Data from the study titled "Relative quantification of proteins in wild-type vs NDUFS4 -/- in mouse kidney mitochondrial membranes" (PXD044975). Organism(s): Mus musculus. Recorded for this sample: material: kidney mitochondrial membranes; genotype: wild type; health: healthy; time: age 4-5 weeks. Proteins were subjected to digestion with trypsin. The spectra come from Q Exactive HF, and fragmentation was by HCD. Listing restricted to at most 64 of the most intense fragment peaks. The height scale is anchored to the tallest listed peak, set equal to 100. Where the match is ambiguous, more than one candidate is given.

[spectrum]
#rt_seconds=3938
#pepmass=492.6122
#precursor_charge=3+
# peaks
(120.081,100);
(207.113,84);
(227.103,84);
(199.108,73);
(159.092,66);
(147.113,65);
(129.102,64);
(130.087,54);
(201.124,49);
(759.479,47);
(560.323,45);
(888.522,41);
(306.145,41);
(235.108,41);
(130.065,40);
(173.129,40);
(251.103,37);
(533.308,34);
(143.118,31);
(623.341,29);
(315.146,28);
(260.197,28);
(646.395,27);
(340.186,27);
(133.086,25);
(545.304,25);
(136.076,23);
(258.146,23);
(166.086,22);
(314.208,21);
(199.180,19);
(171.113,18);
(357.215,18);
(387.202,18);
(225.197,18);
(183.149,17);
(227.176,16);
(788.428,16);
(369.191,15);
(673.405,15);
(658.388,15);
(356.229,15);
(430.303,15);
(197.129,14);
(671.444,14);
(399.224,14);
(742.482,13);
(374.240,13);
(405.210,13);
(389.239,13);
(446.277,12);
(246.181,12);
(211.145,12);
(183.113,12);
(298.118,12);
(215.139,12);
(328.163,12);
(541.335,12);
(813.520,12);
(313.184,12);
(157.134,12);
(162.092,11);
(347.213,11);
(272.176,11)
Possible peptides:
* SFAVLGLDLWQVK (99%)
Mods: none
Formula: C71H110N16O18
Monoisotopic mass: 1474.8184 Da
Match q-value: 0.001
Source protein: Calreticulin (Calr, P14211)
Protein positions: 310-322
Protein's organism: Mus musculus
Termini: one end was not made by the enzyme
Peak assignments: 120.081 F immonium, 129.102 y1-H2O, 130.087 y1-NH3, 147.113 y1, 159.092 W immonium, 207.113 a2, 235.108 b2, 246.181 y2, 306.145 b3, 356.229 y3-H2O, 357.215 y3-NH3, 374.240 y3, 387.202 b4-H2O, 399.224 internal LGLD, 405.210 b4, 560.323 y4, 673.405 y5, 788.428 y6